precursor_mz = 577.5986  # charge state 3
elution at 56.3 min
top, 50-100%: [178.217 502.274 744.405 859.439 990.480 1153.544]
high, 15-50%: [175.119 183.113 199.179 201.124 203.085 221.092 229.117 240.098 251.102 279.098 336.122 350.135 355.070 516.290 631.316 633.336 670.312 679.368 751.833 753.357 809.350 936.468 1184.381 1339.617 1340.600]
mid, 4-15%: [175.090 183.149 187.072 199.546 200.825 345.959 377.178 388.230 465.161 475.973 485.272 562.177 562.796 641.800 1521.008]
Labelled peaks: {"y1": 175.12, "y3": 388.23, "y4": 502.27, "y5": 744.41, "y6": 859.44, "y7": 990.48, "y8": 1153.54, "y9^2": 641.80, "y10": 1339.62, "y10^2": 670.31, "y11^2": 751.83, "y12^2": 809.35, "b2": 229.12, "a2": 201.12, "int. GE": 187.07, "int. YG": 221.09, "int. DY-CO": 251.10, "int. DY": 279.10, "int. DYG": 336.12, "int. YGE": 350.14, "int. DYGE": 465.16}
Likeliest peptide: IDYGEYMDK(gg)NNVR (confident, 99%)
Modified residues: a diglycine remnant of ubiquitin on K9 | Formula: C73H111N21O26S | Mass error: +0.6 ppm | Explained intensity: 59% | Cleavages seen: 11 of 12 | Stretches of unproven order: N11-V12

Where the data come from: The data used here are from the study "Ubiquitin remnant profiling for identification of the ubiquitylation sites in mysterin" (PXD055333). The sample under study is from Homo sapiens. Recorded for this sample: strain: HEK293T; material: cells; genotype: mysterin wild type overexpression; extract: K-ε-GG ubiquitin remnant peptide enrichment. The proteins underwent trypsin digestion. MS instrument: Orbitrap Fusion Lumos | fragmentation: HCD.